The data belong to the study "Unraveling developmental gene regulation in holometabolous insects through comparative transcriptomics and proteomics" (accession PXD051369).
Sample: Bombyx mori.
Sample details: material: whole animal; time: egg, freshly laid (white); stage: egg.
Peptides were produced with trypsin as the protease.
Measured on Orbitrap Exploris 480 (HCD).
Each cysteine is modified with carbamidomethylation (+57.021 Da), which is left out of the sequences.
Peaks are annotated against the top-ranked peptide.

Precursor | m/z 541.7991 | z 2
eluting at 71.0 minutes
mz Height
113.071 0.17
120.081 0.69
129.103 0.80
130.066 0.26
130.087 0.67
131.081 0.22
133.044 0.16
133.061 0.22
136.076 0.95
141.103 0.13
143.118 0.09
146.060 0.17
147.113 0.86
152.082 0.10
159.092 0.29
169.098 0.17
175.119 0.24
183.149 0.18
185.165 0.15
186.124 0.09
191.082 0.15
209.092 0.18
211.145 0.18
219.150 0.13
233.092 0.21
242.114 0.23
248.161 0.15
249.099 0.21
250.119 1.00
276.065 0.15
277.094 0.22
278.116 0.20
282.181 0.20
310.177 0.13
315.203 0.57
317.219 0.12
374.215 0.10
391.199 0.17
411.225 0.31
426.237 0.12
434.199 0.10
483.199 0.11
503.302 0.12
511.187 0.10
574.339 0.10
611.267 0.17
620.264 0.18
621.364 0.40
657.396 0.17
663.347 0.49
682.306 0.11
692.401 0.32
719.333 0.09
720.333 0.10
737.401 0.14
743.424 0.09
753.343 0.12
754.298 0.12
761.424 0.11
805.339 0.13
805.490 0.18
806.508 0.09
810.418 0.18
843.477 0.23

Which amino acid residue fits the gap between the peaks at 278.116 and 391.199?
The step is 113.083; leucine or isoleucine (L/I) has residue mass 113.084 and matches it.

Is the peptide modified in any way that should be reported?
No, none.

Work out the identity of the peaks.
147.113,y1 +K
248.161,y2 +T
411.225,y3 +Y
621.364,y5 +PI
692.401,y6 +A
805.490,y7 +L
278.116,b2 +NY
391.199,b3 +L
129.103,y1-H2O
130.087,y1-NH3
250.119,a2
282.181,internal LAP
136.076,immonium Y

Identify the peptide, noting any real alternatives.
NYLAPIYTK
Reliability: almost certain

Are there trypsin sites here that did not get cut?
No.